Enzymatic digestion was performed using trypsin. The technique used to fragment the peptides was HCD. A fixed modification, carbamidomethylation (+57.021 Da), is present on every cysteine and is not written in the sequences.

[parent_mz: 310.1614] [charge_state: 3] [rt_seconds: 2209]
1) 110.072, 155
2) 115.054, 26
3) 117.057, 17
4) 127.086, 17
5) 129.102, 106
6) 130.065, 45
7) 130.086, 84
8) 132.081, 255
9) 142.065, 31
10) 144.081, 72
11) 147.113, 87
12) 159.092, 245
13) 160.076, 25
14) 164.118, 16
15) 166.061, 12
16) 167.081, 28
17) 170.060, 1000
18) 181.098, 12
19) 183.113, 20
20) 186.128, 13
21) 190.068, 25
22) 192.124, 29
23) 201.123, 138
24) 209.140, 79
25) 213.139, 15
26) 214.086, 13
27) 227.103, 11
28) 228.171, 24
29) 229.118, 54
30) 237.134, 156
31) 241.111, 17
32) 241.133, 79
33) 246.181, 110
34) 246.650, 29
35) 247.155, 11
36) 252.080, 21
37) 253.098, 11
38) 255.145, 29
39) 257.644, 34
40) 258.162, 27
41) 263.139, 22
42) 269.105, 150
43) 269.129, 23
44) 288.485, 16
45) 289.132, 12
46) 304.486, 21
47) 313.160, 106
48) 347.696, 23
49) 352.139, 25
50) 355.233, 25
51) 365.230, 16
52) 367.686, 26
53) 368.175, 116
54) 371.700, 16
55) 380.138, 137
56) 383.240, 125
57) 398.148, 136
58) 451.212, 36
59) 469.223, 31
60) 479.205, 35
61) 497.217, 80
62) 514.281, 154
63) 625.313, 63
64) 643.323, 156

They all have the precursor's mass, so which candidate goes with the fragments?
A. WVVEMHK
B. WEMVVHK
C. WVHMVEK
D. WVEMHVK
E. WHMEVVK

D

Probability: 0.99
Peak identities: immonium H (110.07) | y1-H2O (129.10) | y1-NH3 (130.09) | y1 (147.11) | immonium W (159.09) | y3²⁺ (192.12) | y2-H2O (228.17) | y2 (246.18) | y4²⁺ (257.64) | a2 (258.16) | p-NH3³⁺ (304.49) | y5-H2O²⁺ (313.16) | y3-H2O (365.23) | int. MHV (368.18) | y6²⁺ (371.70) | int. EMH-H2O (380.14) | y3 (383.24) | int. EMH (398.15) | int. VEMH (497.22) | y4 (514.28) | y5-H2O (625.31) | y5 (643.32)